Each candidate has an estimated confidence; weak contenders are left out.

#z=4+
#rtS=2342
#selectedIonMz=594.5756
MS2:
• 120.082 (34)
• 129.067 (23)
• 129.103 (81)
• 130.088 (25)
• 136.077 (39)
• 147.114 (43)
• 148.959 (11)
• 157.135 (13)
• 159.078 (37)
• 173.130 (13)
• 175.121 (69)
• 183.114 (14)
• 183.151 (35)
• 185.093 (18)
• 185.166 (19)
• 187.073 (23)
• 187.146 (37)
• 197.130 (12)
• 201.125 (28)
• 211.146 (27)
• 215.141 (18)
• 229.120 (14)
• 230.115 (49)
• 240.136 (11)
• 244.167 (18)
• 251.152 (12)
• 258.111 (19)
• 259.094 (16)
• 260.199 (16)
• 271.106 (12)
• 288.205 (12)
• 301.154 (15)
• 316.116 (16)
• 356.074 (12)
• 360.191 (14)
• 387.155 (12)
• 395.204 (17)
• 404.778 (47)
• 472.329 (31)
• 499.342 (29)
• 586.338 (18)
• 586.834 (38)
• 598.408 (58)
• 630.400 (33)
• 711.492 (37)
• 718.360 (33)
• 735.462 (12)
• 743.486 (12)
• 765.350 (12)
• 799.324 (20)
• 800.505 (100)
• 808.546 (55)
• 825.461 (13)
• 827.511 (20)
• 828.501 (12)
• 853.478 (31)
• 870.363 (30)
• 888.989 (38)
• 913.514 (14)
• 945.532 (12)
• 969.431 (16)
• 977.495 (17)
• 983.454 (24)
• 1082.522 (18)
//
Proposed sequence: AGEEVIAGPEREN(deam)DVPLVVRPK
How sure: 85%
Other contenders: none in contention
Modified residues: deamidation on N13
Matched intensity: 36%
Cleavages seen: 12 of 21
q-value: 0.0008
Organism: Homo sapiens
Measured neutral mass: 2374.273 Da
Order taken from the database: A1-G2, G8-V15, V19-R20
Peak assignments:
b2 129.067
y1-H2O 129.103
y1-NH3 130.088
y1 147.114
a3 230.115
y2 244.167
b3 258.111
int. GEE 316.116
b4 387.155
y7 2+ 404.778
y4 499.342
y5 598.408
y6 711.492
y7 808.546
y15 2+ 853.478
y16 2+ 888.989
y17 2+ 945.532

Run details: The sample analysed here came from Homo sapiens. Sample conditions: strain: HEK293T; material: cells; genotype: stable expression of C-terminal SFB-tagged SLX4IP; treatment: untreated; extract: tandem affinity purification (streptavidin and S-protein beads). Digested with trypsin. Spectra were recorded on Q Exactive using HCD fragmentation.